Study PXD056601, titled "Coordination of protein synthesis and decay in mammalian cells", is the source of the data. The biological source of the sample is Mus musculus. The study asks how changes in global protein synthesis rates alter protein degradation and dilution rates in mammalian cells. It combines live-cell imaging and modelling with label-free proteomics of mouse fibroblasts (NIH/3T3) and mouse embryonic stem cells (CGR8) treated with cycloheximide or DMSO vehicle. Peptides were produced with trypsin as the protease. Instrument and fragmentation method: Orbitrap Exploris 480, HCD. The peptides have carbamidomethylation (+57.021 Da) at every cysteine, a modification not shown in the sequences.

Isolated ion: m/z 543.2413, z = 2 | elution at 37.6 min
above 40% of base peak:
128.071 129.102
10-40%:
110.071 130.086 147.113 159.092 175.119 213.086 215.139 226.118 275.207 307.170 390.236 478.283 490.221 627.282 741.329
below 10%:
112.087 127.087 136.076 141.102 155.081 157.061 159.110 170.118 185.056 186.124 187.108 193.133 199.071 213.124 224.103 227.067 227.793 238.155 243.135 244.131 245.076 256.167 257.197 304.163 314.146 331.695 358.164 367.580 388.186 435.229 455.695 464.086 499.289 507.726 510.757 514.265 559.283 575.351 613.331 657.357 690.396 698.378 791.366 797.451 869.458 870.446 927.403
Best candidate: ASWNHGEER
ID confidence: 99%
Mods: none
Molecular formula: C45H64N16O16
Theoretical neutral mass: 1084.4686 Da
Precursor mass error: -0.5 ppm
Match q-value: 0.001
Source protein: YLP motif-containing protein 1 (Ylpm1, D3YWX2)
Location: 1186-1194
What each peak is: 110.071 -> imm H | 159.092 -> imm W | 490.221 -> y4 | 627.282 -> y5 | 175.119 -> y1 | 741.329 -> y6 | 304.163 -> y2 | 314.146 -> y5++ | 507.726 -> y8++ | 455.695 -> y7-NH3++ | 927.403 -> y7 | 112.087 -> imm R-NH3